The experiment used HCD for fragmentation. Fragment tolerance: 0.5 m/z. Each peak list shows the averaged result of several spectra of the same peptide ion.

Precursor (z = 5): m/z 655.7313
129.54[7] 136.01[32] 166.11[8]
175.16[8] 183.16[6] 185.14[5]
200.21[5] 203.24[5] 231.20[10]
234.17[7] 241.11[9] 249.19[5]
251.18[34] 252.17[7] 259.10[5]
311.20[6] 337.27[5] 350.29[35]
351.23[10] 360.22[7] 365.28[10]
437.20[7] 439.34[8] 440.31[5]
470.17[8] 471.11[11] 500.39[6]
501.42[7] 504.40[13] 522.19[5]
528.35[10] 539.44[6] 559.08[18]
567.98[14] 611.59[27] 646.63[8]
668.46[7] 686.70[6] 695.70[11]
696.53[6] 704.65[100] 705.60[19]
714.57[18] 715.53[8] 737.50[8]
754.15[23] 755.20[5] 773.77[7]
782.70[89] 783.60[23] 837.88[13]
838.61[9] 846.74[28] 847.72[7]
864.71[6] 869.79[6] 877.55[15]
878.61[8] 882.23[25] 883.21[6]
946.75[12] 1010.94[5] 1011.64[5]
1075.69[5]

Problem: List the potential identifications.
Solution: IHVPGPLYM[+15.9949]TEEEAQGVVSSGHSVPRPAGTR
Assignment confidence: 99%

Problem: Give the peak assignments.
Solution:
704.65  y14++
782.70  y16++
350.29  b3
251.18  b2
136.01  immonium Y
846.74  y17++
611.59  y12++
882.23  y18++
754.15  y15++
714.57  b7
877.55  b8
567.98  y11++
504.40  b5
946.75  y19++
471.11  y9++
351.23  b3 isotope
175.16  y1
878.61  b8 isotope
737.50  y7-NH3
439.34  b8++
715.53  b7 isotope
501.42  y5
539.44  y10++
1075.69  y21++

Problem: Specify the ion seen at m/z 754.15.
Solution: The m/z 754.15 peak is y15++, meaning the last 15 residues (VVSSGHSVPRPAGTR), charge 2+.